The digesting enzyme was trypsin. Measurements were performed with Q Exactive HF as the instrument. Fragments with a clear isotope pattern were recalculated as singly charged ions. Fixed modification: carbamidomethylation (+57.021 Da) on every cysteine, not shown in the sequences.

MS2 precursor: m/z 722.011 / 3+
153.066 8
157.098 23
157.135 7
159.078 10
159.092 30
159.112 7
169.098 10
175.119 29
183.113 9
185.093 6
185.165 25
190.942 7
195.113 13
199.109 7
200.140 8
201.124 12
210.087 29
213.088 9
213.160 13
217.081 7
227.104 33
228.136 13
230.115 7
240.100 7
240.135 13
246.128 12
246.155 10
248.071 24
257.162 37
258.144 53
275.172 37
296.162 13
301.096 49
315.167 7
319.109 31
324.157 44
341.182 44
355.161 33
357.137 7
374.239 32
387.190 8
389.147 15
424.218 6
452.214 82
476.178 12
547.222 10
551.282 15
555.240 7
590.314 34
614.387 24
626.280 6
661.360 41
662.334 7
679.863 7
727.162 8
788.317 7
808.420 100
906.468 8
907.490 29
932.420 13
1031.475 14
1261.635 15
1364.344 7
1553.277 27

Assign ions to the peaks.
275.172,y2
374.239,y3
590.314,y5
661.360,y6
808.420,y7
907.490,y8
1261.635,y11
679.863,y12 2+
159.078,b2
319.109,b3
547.222,b5
257.162,y2-H2O
258.144,y2-NH3
301.096,b3-H2O
788.317,b8-H2O
324.157,internal PPE
355.161,internal PEQ
387.190,internal ASEV
389.147,internal CID
452.214,internal PPEQ
551.282,internal PPEQV

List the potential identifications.
#1 ASCIDSTAPPEQVFASEVQK [99%]